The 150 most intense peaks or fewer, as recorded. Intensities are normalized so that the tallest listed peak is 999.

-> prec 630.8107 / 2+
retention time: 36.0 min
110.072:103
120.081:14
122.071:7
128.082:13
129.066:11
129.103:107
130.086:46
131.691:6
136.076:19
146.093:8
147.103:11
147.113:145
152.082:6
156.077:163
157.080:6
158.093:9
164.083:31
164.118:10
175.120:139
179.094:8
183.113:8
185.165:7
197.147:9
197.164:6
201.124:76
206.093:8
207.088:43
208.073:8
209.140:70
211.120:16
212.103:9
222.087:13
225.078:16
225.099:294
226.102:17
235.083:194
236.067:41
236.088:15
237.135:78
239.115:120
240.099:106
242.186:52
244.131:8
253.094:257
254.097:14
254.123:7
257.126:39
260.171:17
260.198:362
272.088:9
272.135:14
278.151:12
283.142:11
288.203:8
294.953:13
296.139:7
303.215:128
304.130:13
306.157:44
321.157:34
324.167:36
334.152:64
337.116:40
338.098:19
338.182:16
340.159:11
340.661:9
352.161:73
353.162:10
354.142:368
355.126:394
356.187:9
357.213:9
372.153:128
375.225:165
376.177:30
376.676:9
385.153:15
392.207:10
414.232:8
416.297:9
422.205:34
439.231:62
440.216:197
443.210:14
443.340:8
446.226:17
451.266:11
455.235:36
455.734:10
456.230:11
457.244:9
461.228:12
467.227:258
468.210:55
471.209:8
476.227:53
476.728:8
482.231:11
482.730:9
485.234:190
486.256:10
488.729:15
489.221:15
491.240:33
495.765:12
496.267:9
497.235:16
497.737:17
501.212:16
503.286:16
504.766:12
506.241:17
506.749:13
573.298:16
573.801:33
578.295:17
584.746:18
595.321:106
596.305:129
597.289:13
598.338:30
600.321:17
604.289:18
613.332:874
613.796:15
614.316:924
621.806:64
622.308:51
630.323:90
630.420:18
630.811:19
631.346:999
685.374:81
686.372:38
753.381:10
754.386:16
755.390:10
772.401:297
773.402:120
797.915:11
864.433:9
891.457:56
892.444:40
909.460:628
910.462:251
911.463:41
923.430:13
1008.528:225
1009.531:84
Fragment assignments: 175.12 y1 +R, 338.18 y2 +Y, 451.27 y3 +I, 598.34 y4 +F, 685.37 y5 +S, 772.40 y6 +S, 909.46 y7 +H, 455.24 y7^2+, 1008.53 y8 +V, 504.77 y8^2+, 573.30 y9^2+ +H, 253.09 b2 +N(deam)H, 352.16 b3 +V, 489.22 b4 +H, 923.43 b8, 158.09 y1-NH3, 321.16 y2-NH3, 754.39 y6-H2O, 891.46 y7-H2O, 892.44 y7-NH3, 446.23 y7-H2O^2+, 495.77 y8-H2O^2+, 235.08 b2-H2O, 236.07 b2-NH3, 334.15 b3-H2O, 471.21 b4-H2O, 225.10 a2, 324.17 a3, 461.23 a4, 621.81 prec-H2O^2+, 630.81 prec^2+, 110.07 imm H, 120.08 imm F, 136.08 imm Y, 226.10 a2 M+1, 236.09 b2-H2O M+1, 254.10 b2 M+1, 353.16 b3 M+1, 455.73 y7^2+ M+1, 496.27 y8-H2O^2+ M+1, 622.31 prec-H2O^2+ M+1, 686.37 y5 M+1, 755.39 y6-H2O M+1, 773.40 y6 M+1, 910.46 y7 M+1, 911.46 y7 M+2, 1009.53 y8 M+1
Rank 1: N(deam)HVHSSFIYR
Match confidence: 99%
PTMs: deamidation on N1 | Elemental formula: C57H81N17O16 | Precursor mass error: +1.7 ppm | Species: Homo sapiens | Measured neutral mass: 1259.607 Da

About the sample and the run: Source organism: Homo sapiens. The experiment used HCD for fragmentation.